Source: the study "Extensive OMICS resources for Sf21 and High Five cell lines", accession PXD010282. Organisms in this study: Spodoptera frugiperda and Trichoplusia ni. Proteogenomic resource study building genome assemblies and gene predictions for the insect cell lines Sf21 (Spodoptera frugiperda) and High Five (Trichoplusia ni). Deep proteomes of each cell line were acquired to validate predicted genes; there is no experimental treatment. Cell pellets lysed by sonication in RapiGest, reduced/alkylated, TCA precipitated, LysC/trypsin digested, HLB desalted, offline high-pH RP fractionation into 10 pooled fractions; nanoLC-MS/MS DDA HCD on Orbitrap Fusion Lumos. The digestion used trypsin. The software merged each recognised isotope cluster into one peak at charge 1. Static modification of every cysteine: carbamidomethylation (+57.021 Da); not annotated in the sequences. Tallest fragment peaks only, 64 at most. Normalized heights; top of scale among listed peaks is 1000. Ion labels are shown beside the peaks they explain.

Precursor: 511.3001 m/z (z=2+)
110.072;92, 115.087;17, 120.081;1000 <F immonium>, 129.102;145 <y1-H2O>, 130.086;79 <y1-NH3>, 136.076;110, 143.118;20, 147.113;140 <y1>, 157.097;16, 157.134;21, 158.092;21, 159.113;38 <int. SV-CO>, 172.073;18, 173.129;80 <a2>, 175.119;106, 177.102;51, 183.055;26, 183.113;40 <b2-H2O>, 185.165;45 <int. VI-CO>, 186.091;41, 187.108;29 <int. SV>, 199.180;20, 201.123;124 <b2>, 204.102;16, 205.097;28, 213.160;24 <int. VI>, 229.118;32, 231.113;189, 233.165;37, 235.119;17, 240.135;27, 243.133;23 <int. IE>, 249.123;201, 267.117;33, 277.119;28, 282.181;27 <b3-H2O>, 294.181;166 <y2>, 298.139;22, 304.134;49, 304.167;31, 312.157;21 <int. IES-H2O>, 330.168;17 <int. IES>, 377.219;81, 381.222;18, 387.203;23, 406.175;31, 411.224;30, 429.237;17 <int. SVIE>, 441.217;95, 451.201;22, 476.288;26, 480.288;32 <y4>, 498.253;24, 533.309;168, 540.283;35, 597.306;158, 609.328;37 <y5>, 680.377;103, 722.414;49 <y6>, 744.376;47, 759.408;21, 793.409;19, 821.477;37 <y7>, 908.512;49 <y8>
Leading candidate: ISVIESVFK
Estimated confidence: high, 99%
PTMs: none; Formula: C48H80N10O14; Calculated mass: 1020.5855 Da; Precursor mass error: +0.1 ppm; Bonds covered: 7 of 8; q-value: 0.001; Cleavage: one end was not made by the enzyme; Residues whose order the peaks leave open: S6-V7